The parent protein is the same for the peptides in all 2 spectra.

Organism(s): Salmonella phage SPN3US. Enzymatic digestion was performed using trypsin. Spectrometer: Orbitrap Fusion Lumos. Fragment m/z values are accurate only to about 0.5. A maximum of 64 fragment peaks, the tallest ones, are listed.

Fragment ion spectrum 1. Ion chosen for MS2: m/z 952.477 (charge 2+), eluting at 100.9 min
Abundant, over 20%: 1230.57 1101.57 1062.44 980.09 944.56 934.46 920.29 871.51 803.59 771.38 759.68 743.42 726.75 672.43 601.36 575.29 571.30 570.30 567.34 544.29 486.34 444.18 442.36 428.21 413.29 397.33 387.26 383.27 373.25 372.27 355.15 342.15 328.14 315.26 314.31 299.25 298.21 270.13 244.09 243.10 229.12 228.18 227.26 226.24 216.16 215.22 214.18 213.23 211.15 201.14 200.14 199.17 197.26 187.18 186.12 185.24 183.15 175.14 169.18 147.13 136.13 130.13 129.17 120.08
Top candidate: NIAEFVEMVQAADITPR (prob. 90%)
Fragment assignments:
y1	175.14
y3	373.25
y4	486.34
y5	601.36
y6	672.43
y7	743.42
y8	871.51
y10	1101.57
y11	1230.57
b2	228.18
b4	428.21
b5	575.29
b8	934.46
b2-NH3	211.15
a2	200.14
y14^2 or b7	803.59
imm F	120.08

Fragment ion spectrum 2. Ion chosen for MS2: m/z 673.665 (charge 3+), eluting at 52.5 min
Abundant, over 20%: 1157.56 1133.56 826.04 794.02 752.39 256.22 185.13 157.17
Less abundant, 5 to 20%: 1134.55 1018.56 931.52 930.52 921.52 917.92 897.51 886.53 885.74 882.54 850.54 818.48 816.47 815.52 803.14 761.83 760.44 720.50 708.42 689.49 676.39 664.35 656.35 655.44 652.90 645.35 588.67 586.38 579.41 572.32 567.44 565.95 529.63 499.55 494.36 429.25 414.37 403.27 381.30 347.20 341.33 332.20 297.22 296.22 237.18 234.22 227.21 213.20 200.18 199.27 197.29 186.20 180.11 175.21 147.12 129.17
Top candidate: LAALM(ox)AQM(ox)PYHHEIFSK (prob. 99%)
Fragment assignments:
y1	147.12
y2	234.22
y3	381.30
y4	494.36
y6	760.44
y7	897.51
y9	1157.56
y9^2	579.41
y10^2	652.90
y12^2	752.39
y13^2	826.04
y14^2	882.54
y14^3	588.67
y15^2	917.92
b2	185.13
b3	256.22
y1-H2O	129.17
a2	157.17
a4	341.33

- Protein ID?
  Uncharacterized protein (SPN3US_0257, G5DF00).

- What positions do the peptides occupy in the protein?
  LAALMAQMPYHHEIFSK (106-122), NIAEFVEMVQAADITPR (196-212).

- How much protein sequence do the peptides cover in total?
  Coverage = 34/301 residues = 11%.